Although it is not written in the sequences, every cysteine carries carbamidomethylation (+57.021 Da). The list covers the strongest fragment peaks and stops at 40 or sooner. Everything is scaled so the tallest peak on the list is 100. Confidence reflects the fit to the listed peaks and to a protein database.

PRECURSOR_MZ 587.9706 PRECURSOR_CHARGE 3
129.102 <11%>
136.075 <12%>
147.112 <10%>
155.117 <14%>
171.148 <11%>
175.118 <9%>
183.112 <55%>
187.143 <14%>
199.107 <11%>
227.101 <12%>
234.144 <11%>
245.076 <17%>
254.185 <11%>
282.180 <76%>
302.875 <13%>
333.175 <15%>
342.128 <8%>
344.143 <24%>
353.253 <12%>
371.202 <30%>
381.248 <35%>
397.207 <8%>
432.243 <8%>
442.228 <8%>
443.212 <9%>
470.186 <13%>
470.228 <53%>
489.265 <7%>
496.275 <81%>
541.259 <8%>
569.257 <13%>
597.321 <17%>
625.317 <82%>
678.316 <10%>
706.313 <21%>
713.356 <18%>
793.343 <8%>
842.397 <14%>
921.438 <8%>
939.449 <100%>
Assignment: (+26)-VGVVDEVVPEDQVHSK, strong
Precursor error: -2.6 ppm; Intensity explained: 85%; Cleavages seen: 11 of 15; From protein: Enoyl-CoA delta isomerase 1, mitochondrial (Eci1, P42125); Observed mass: 1760.890 Da
Assigned peaks: y1-H2O = 129.102; y1 = 147.112; a2 = 155.117; b2 = 183.112; int PE-CO = 199.107; int PE = 227.101; y2 = 234.144; int DE = 245.076; a3 = 254.185; b3 = 282.180; int PED = 342.128; int VDE = 344.143; a4 = 353.253; y3 = 371.202; b4 = 381.248; int VVDE = 443.212; int PEDQ = 470.186; y8^2 = 470.228; b5 = 496.275; int PEDQV = 569.257; a6 = 597.321; b6 = 625.317; int PEDQVH = 706.313; y6 = 713.356; y7 = 842.397; y8-H2O = 921.438; y8 = 939.449

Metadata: Material from Mus musculus was analysed. Enzyme used for proteolysis: trypsin. Instrument used: Q Exactive. Fragmentation used: HCD.